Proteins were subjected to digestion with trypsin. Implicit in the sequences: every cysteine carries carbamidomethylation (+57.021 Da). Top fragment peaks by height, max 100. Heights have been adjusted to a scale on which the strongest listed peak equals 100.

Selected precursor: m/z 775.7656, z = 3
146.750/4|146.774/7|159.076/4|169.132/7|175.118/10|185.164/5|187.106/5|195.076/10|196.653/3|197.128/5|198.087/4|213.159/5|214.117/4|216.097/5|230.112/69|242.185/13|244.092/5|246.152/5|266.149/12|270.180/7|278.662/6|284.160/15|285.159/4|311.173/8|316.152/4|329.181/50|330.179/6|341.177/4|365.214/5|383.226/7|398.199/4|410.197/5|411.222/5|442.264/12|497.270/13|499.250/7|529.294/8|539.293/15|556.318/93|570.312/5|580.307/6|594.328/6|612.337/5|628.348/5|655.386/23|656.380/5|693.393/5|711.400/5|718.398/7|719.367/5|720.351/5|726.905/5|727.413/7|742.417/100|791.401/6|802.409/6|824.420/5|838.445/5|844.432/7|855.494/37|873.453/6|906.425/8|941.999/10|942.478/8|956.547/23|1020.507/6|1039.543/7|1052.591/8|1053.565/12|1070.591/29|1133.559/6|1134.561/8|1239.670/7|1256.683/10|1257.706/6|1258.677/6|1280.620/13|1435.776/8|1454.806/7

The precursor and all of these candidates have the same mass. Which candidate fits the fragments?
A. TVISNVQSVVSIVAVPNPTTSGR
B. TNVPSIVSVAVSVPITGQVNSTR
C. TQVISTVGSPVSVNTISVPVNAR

It's C: TQVISTVGSPVSVNTISVPVNAR. The number of matched b and y ions is 2 for A, 6 for B and 16 for C.

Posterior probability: 0.99
Marked peaks: 169.132 = int PV-CO, 175.118 = y1, 185.164 = int VI-CO, 187.106 = int VS, 197.128 = int PV, 198.087 = int NT-H2O, 213.159 = int VI, 214.117 = int VN, 216.097 = int NT, 230.112 = b2, 246.152 = y2, 266.149 = int SPV-H2O, 278.662 = y5 2+, 284.160 = int SPV, 311.173 = b3-H2O, 329.181 = b3, 341.177 = int VGSP, 383.226 = int PVSV, 442.264 = b4, 497.270 = int PVSVN, 529.294 = b5, 539.293 = y5-NH3, 556.318 = y5, 612.337 = b6-H2O, 655.386 = y6, 711.400 = b7-H2O, 718.398 = y14-NH3 2+, 726.905 = y14 2+, 727.413 = y14 2+ M+1, 742.417 = y7, 855.494 = y8, 873.453 = b9, 956.547 = y9, 1052.591 = y10-H2O, 1053.565 = y10-NH3, 1070.591 = y10, 1239.670 = y12-NH3, 1256.683 = y12, 1435.776 = y14-NH3